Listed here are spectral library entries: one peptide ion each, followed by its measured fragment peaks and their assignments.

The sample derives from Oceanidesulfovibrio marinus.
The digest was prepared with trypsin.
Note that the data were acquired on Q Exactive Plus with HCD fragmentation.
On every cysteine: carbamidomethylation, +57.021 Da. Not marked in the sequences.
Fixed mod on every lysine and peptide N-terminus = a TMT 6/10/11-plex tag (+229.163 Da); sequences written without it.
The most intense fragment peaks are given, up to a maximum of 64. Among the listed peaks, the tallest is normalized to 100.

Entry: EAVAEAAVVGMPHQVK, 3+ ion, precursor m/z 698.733
peak 104.053 / 12 immonium M
peak 110.071 / 100 immonium H
peak 133.043 / 43
peak 171.113 / 23
peak 175.119 / 44
peak 183.149 / 69
peak 199.107 / 13
peak 207.123 / 12
peak 211.144 / 56
peak 230.170 / 32 whole tag
peak 235.119 / 46
peak 239.095 / 15
peak 248.180 / 24
peak 276.166 / 17
peak 312.191 / 39
peak 370.734 / 30 y4++
peak 375.725 / 18
peak 376.275 / 57 y1
peak 389.249 / 14
peak 400.721 / 58
peak 419.260 / 91 y5++
peak 431.265 / 15
peak 436.239 / 66
peak 457.728 / 67
peak 459.261 / 20
peak 475.343 / 43 y2
peak 485.774 / 42
peak 513.292 / 18 y7++
peak 535.308 / 15
peak 537.744 / 26
peak 539.336 / 12
peak 549.281 / 34
peak 563.818 / 15
peak 573.262 / 31
peak 600.355 / 12 b4
peak 603.402 / 53 y3
peak 606.295 / 13
peak 630.776 / 31
peak 640.270 / 23
peak 661.605 / 19
peak 662.365 / 63
peak 671.965 / 12
peak 672.297 / 17
peak 677.967 / 69
peak 688.289 / 20
peak 693.298 / 15
peak 717.767 / 18
peak 729.399 / 22 b5
peak 740.462 / 21 y4
peak 745.805 / 17
peak 777.391 / 84
peak 787.320 / 17
peak 800.431 / 21 b6
peak 837.513 / 74 y5
peak 860.855 / 18
peak 871.471 / 64 b7
peak 887.376 / 13
peak 914.450 / 53
peak 951.378 / 24
peak 970.541 / 36 b8
peak 1025.576 / 17 y7
peak 1069.610 / 14 b9
peak 1074.481 / 18
peak 1126.632 / 31 b10
Conf.: 0.99

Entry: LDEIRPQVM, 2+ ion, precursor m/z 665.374
peak 110.072 / 14
peak 115.087 / 11
peak 136.075 / 8
peak 166.346 / 6
peak 166.475 / 14
peak 166.484 / 12
peak 173.149 / 9
peak 175.156 / 13
peak 188.159 / 8
peak 226.119 / 26
peak 230.076 / 7
peak 230.170 / 100 whole tag
peak 237.169 / 11
peak 248.180 / 7
peak 249.126 / 6 y2
peak 315.259 / 8 a1
peak 325.186 / 8 internal PQV
peak 331.217 / 17
peak 343.254 / 14 b1
peak 359.212 / 29
peak 376.275 / 88
peak 428.758 / 21 b5++
peak 444.300 / 7
peak 458.281 / 36 b2
peak 460.259 / 11
peak 473.327 / 38
peak 474.238 / 14 y4
peak 488.255 / 56
peak 489.359 / 33
peak 501.323 / 30
peak 541.312 / 7 b7++
peak 560.397 / 38
peak 576.851 / 33
peak 587.323 / 33 b3
peak 590.846 / 14 b8++
peak 599.854 / 48
peak 601.339 / 49
peak 614.409 / 18
peak 631.435 / 55
peak 643.352 / 7
peak 643.686 / 10
peak 656.917 / 20
peak 672.412 / 6 a4
peak 675.423 / 7
peak 700.408 / 59 b4
peak 730.501 / 34
peak 743.423 / 24 y6
peak 771.446 / 34
peak 798.416 / 6
peak 839.483 / 25 b5-NH3
peak 842.481 / 44
peak 843.587 / 27
peak 856.506 / 6 b5
peak 872.463 / 22 y7
peak 955.566 / 30
peak 958.501 / 11
peak 972.627 / 22
peak 987.493 / 14 y8
peak 1100.575 / 6
peak 1101.676 / 14
peak 1172.596 / 49
peak 1172.727 / 10
peak 1174.711 / 35
peak 1176.716 / 29
Conf.: 0.99

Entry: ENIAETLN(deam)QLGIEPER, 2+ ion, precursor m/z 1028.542
peak 114.279 / 12
peak 114.284 / 8
peak 114.335 / 13
peak 114.340 / 8
peak 114.391 / 7
peak 114.396 / 4
peak 172.087 / 4
peak 175.119 / 31 y1
peak 176.159 / 4
peak 199.050 / 5
peak 230.170 / 23 whole tag
peak 248.180 / 10
peak 257.126 / 4
peak 257.252 / 4
peak 293.113 / 4
peak 301.666 / 4
peak 314.171 / 4 internal IAE
peak 331.217 / 6 a1
peak 359.212 / 28 b1
peak 376.274 / 4
peak 384.187 / 16 y3-NH3
peak 388.186 / 4
peak 401.214 / 53 y3
peak 473.255 / 23 b2
peak 530.258 / 7 y4
peak 556.300 / 5
peak 558.344 / 19 a3
peak 586.339 / 26 b3
peak 606.277 / 4
peak 657.376 / 19 b4
peak 700.362 / 10 y6
peak 735.420 / 5
peak 786.419 / 24 b5
peak 813.448 / 7 y7
peak 869.457 / 3 b6-H2O
peak 887.466 / 14 b6
peak 923.493 / 5 y8-H2O
peak 924.481 / 11 y8-NH3
peak 935.541 / 6
peak 941.504 / 100 y8
peak 964.541 / 11
peak 982.539 / 5 b7-H2O
peak 1000.551 / 18 b7
peak 1006.537 / 4
peak 1010.526 / 4
peak 1018.559 / 5
peak 1019.538 / 13 parent-H2O++
peak 1020.033 / 23 parent-NH3++
peak 1036.583 / 15
peak 1039.513 / 4 y9-NH3
peak 1056.530 / 23 y9
peak 1115.578 / 79 b8
peak 1169.615 / 6 y10
peak 1243.632 / 7 b9
peak 1270.663 / 9 y11
peak 1338.695 / 5
peak 1399.711 / 6 y12
peak 1470.738 / 12 y13
peak 1655.871 / 10 b13
peak 1697.880 / 4 y15
peak 1698.874 / 5 y15 M+1
peak 1881.953 / 4 b15
peak 1897.952 / 4
peak 1898.947 / 9
Conf.: 0.99

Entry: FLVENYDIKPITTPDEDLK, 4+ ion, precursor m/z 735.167
peak 136.076 / 16 immonium Y
peak 159.092 / 16
peak 181.072 / 10
peak 183.149 / 7
peak 185.092 / 8
peak 199.108 / 7
peak 213.087 / 12
peak 227.102 / 14
peak 230.170 / 30 whole tag
peak 303.177 / 14
peak 319.672 / 7
peak 328.139 / 7
peak 376.275 / 100 y1
peak 399.150 / 23
peak 437.211 / 6
peak 457.156 / 8 internal PDED
peak 459.312 / 11
peak 470.188 / 8
peak 473.258 / 24 y6++
peak 477.739 / 24
peak 486.745 / 19
peak 489.359 / 36 y2
peak 490.323 / 7 b2
peak 515.282 / 7
peak 523.309 / 15
peak 529.852 / 9
peak 536.279 / 20
peak 570.790 / 25
peak 571.826 / 12
peak 574.338 / 17
peak 579.794 / 8
peak 589.391 / 10 b3
peak 604.386 / 32 y3
peak 606.308 / 34
peak 610.805 / 7
peak 622.884 / 25
peak 638.337 / 26
peak 671.856 / 11
peak 675.423 / 20
peak 687.419 / 6
peak 701.440 / 10
peak 710.852 / 7
peak 714.378 / 10
peak 718.433 / 7 b4
peak 726.927 / 11
peak 733.430 / 10 y4
peak 746.460 / 20
peak 751.423 / 6
peak 770.425 / 8
peak 780.908 / 10
peak 790.958 / 39 b9++
peak 802.410 / 14
peak 817.497 / 14
peak 832.477 / 10 b5
peak 848.456 / 11 y5
peak 873.413 / 6
peak 896.028 / 8 b11++
peak 945.507 / 14 y6
peak 946.539 / 7
peak 972.480 / 11
peak 997.071 / 8 b13++
peak 1095.589 / 15
peak 1101.558 / 9
peak 1110.563 / 7 b7
Conf.: 0.99